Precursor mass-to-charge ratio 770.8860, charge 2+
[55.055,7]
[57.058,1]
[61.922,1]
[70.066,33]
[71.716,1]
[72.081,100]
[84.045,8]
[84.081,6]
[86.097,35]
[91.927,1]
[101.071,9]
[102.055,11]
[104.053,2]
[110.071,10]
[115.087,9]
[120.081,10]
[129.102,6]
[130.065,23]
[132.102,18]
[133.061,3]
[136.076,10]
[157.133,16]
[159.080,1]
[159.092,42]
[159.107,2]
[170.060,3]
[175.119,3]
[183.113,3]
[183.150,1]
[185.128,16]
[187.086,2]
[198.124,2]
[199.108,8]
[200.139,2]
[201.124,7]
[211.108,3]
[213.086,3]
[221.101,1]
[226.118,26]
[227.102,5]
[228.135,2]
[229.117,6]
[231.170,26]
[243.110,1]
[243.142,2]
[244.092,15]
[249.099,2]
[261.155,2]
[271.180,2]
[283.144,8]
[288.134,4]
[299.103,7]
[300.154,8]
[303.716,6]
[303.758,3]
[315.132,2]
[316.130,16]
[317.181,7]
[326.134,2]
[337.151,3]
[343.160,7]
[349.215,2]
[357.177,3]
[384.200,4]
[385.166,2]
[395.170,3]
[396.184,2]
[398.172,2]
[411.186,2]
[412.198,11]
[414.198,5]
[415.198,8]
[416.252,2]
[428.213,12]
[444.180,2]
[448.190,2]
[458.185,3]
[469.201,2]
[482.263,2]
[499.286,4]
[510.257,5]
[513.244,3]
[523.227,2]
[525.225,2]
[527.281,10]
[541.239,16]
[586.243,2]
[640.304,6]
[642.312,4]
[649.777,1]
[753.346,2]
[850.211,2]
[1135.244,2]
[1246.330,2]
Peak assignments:
m/z 70.066: P immonium
m/z 72.081: V immonium
m/z 84.045: E-H2O immonium
m/z 86.097: L/I immonium
m/z 101.071: Q immonium
m/z 102.055: E immonium
m/z 132.102: y1
m/z 157.133: a2
m/z 159.092: W immonium
m/z 185.128: b2
m/z 198.124: int. QP-CO
m/z 200.139: int. QV-CO
m/z 201.124: int. LD-CO
m/z 226.118: int. QP
m/z 228.135: int. QV
m/z 229.117: int. LD
m/z 231.170: y2
m/z 244.092: int. DQ
m/z 288.134: int. WE-CO
m/z 300.154: b3
m/z 316.130: int. WE
m/z 343.160: int. DQV
m/z 357.177: int. LDQ
m/z 411.186: b4-NH3
m/z 412.198: int. PQW
m/z 415.198: int. WEV
m/z 428.213: b4
m/z 458.185: int. DQVD
m/z 469.201: int. DQPQ
m/z 499.286: a5
m/z 510.257: b5-NH3
m/z 527.281: b5
m/z 541.239: int. PQWE
m/z 640.304: int. PQWEV
m/z 642.312: b6
m/z 753.346: b7-NH3
Matches:
1. ALDQVDQPQWEVL (very high, 99%)
Error: +0.3 ppm
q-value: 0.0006
Organism: Fructobacillus tropaeoli

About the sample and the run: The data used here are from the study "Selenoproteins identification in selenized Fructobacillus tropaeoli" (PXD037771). The material is from Fructobacillus tropaeoli. Recorded for this sample: strain: CRL 2034; material: cell-free extract; medium: MRSf; time: 24 h growth; extract: size-exclusion chromatography selenium peak fraction, trypsin digest. Digestion: trypsin. Note that the data were acquired on Q Exactive HF with HCD fragmentation.